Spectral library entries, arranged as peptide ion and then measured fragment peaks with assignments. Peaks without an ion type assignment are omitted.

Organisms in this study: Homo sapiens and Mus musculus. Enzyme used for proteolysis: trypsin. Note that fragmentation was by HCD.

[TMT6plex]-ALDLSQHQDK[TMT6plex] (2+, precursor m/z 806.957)
110.071 ... 11 imm H;
230.169 ... 100 tag ion;
273.211 ... 14 a1;
301.206 ... 24 b1;
376.275 ... 49 y1;
386.295 ... 6 a2;
414.292 ... 14 b2;
491.301 ... 8 y2;
529.316 ... 68 b3;
619.360 ... 19 y3;
642.404 ... 15 b4;
729.425 ... 18 b5;
756.416 ... 22 y4;
857.494 ... 24 b6;
971.510 ... 12 y6;
994.551 ... 10 b7;
1084.581 ... 12 y7;
1237.621 ... 18 b9
Conf.: 99%

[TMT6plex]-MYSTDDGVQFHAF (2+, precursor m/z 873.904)
110.071 ... 70 imm H;
120.081 ... 16 imm F;
181.108 ... 11 int HA-28;
209.103 ... 38 int HA;
230.170 ... 30 tag ion;
257.139 ... 14 int FH-28;
285.135 ... 24 int FH;
333.216 ... 12 a1;
356.172 ... 11 y3-18;
361.211 ... 25 b1;
374.183 ... 31 y3;
413.194 ... 5 int QFH;
496.279 ... 4 a2;
524.274 ... 21 b2;
611.306 ... 16 b3;
712.353 ... 11 b4;
755.846 ... 5 b11^2;
827.380 ... 30 b5;
942.407 ... 51 b6;
981.419 ... 5 b7-18;
999.428 ... 100 b7;
1070.500 ... 26 a8;
1080.484 ... 4 b8-18;
1098.497 ... 66 b8;
1198.559 ... 9 a9;
1208.546 ... 5 b9-18;
1226.554 ... 60 b9;
1345.623 ... 9 a10;
1373.621 ... 23 b10
Conf.: 99%

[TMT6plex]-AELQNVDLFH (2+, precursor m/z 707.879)
110.071 ... 40 imm H;
120.081 ... 14 imm F;
156.077 ... 100 y1;
214.120 ... 5 int NV;
230.171 ... 30 tag ion;
273.213 ... 6 a1;
285.136 ... 12 y2-18;
301.208 ... 9 b1;
303.146 ... 33 y2;
329.146 ... 6 int NVD;
416.230 ... 5 y3;
430.254 ... 24 b2;
515.342 ... 5 a3;
543.338 ... 22 b3;
671.398 ... 33 b4;
785.442 ... 35 b5;
856.510 ... 5 a6;
884.508 ... 9 b6;
982.513 ... 8 b7-17;
999.541 ... 78 b7;
1112.626 ... 19 b8
Conf.: 99%

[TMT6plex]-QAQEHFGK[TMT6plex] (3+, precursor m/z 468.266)
110.071 ... 93 imm H;
120.081 ... 11 imm F;
230.170 ... 63 tag ion;
249.098 ... 6 int EH-18;
267.108 ... 7 int EH;
330.234 ... 9 a1;
358.228 ... 33 b1;
359.219 ... 10 y4^2;
376.275 ... 22 y1;
401.271 ... 8 a2;
412.217 ... 20 b5^2;
429.265 ... 41 b2;
433.297 ... 100 y2;
529.328 ... 13 a3;
557.323 ... 59 b3;
580.364 ... 88 y3;
658.370 ... 27 a4;
669.336 ... 6 b4-17;
686.365 ... 77 b4;
717.418 ... 7 y4
Conf.: 99%